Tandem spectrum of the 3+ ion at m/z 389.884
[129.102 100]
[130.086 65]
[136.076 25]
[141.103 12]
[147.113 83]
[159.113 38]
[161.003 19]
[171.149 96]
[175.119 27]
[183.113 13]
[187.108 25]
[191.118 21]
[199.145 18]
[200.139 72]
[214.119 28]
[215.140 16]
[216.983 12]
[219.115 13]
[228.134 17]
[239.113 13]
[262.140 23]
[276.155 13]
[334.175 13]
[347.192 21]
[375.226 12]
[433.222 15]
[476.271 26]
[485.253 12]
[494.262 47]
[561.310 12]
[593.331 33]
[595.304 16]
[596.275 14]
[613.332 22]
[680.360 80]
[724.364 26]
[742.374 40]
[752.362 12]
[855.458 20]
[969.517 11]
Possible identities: {"VVNIEHTLDK": "confident"}
PTMs: none; Intensity explained: 46%; Residues whose order the peaks leave open: none
Annotation:
y1	147.11
y2	262.14
y3	375.23
y4	476.27
y5	613.33
y6	742.37
y7	855.46
y8^2	485.25
b2	199.15
y1-H2O	129.10
y1-NH3	130.09
y6-H2O	724.36
a2	171.15

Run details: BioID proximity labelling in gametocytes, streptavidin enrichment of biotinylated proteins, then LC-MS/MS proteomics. Proteolysis was carried out with trypsin. Fragmentation | HCD.